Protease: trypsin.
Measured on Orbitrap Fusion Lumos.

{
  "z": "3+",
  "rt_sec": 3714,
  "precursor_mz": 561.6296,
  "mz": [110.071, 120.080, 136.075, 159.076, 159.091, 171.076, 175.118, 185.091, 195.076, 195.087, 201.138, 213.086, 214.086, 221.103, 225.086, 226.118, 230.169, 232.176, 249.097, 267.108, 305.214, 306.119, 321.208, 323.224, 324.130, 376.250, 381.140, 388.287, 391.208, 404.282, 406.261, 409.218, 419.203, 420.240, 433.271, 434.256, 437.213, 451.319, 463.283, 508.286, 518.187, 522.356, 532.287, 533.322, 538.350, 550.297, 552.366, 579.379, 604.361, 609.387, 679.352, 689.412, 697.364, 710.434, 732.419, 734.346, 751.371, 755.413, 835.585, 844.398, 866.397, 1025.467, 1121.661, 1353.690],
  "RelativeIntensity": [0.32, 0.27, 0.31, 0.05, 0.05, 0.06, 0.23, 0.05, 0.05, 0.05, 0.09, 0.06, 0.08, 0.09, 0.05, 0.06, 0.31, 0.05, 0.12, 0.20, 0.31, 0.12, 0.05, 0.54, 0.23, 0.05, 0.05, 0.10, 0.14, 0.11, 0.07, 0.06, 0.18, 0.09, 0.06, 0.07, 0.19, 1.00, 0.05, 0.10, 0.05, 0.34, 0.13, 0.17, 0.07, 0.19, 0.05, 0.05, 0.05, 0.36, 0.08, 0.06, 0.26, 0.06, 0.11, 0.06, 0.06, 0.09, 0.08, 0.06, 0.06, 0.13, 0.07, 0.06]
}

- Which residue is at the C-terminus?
  It is lysine (K).

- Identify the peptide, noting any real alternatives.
  EHGLIFM[Oxidation]ETSAK[TMTpro]
Confidence: very strong, 99%

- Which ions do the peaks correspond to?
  [(451.32, "y1"), (609.39, "y3"), (522.36, "y2"), (110.07, "immonium H"), (305.21, "whole tag"), (120.08, "immonium F"), (697.36, "b6"), (324.13, "b3"), (267.11, "b2"), (550.30, "b5"), (437.21, "b4"), (419.20, "b4-H2O"), (532.29, "b5-H2O"), (306.12, "b3-H2O"), (249.10, "b2-H2O"), (420.24, "y5^2"), (679.35, "b6-H2O"), (409.22, "a4"), (710.43, "y4"), (844.40, "b7"), (159.08, "internal-SA"), (195.09, "internal-HG")]

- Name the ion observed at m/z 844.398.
  Ion: b7. m/z: 844.398. Corresponds to the first 7 residues (EHGLIFM), charge 1+.